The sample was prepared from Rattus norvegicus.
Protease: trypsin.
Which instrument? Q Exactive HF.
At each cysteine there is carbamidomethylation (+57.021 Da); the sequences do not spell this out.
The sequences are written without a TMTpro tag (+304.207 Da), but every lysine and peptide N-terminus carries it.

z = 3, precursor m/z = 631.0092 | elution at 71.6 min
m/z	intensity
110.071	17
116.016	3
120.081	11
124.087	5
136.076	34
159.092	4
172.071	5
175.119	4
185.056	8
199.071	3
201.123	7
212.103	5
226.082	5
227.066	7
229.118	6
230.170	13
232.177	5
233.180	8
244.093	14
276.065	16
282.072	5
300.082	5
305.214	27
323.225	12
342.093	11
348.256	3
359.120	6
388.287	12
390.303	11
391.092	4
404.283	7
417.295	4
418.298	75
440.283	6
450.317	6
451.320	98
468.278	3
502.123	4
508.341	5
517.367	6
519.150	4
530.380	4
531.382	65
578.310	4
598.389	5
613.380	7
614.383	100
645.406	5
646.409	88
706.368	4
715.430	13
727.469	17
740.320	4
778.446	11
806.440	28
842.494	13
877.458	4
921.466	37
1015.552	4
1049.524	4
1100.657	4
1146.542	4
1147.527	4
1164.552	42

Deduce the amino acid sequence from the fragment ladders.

The precursor ion (m/z 631.0092, charge 3+) has a neutral mass of 1890.006 Da.

Series: y; read from: C-terminus; start: water plus a proton (19.018):
y1 451.320: +432.302 = K(+304.21)
y2 614.383: +163.063 = Y
y3 727.469: +113.086 = L/I
y4 842.494: +115.025 = D
From the end of the y ladder to the whole peptide (MH+): 1048.52 = unidentified residues

In the b series, reading runs from the N-terminus and begins at a proton (1.007):
b1 418.298: +417.291 = L/I with the terminal +304.21
b2 531.382: +113.084 = L/I
b3 646.409: +115.027 = D
b4 806.440: +160.031 = C(+57.02)
b5 921.466: +115.026 = D
b6 1049.524: +128.058 = Q
b7 1164.552: +115.028 = D
From the last b ion to the whole peptide (MH+, less water): 708.45 = unidentified residues

The matching peptide is LLDCDQDLYK; 1890.005 Da is its calculated mass. Caveat: nothing in these steps tells L from I.

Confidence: very strong
Peak labels: immonium Y at 136.08, internal-LD-CO at 201.12, internal-LD at 229.12, internal-DQ at 244.09, internal-DC at 276.07, intact tag at 305.21, internal-DQD at 359.12, a1+ at 390.30, internal-DCD at 391.09, b1+ at 418.30, y1+ at 451.32, internal-DCDQ at 519.15, b2+ at 531.38, y2+ at 614.38, b3+ at 646.41, y3+ at 727.47, a4+ at 778.45, b4+ at 806.44, y4+ at 842.49, b5+ at 921.47, b6+ at 1049.52, b7-H2O+ at 1146.54, b7-NH3+ at 1147.53, b7+ at 1164.55